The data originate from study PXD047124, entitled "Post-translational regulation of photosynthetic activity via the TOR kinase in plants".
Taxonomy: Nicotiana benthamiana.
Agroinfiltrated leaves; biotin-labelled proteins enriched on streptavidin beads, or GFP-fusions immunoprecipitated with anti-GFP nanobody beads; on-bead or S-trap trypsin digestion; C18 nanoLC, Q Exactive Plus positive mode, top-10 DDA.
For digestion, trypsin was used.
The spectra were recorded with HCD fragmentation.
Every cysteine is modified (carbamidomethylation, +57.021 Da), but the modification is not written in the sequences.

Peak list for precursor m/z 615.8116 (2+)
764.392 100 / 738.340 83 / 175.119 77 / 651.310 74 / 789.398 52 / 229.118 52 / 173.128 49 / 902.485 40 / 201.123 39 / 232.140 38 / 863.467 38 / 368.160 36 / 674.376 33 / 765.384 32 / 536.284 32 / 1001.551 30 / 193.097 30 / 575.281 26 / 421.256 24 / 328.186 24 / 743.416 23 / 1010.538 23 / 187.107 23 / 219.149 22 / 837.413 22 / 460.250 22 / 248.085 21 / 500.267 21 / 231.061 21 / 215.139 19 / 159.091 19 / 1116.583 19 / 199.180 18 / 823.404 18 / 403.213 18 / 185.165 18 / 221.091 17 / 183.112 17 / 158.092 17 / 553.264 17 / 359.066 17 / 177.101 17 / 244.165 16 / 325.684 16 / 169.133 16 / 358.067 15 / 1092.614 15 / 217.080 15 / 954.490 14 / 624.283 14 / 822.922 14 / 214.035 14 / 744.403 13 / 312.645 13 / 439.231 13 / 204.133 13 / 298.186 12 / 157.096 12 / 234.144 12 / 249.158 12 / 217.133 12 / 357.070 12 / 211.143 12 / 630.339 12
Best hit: GYFVLN(deam)DVFR
Estimated probability: 0.99
Modified residues: deamidation on N6; Molecular formula: C59H83N13O16; Calculated mass: 1229.6081 Da; Error: +0.5 ppm; Intensity explained: 30%; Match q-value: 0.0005
Annotation:
y_1-NH3 158.092
y_1 175.119
a_2 193.097
b_2 221.091
internal VLN(deam) 328.186
b_3 368.160
y_3 421.256
y_4 536.284
y_5 651.310
y_6 764.392
y_7 863.467
y_8 1010.538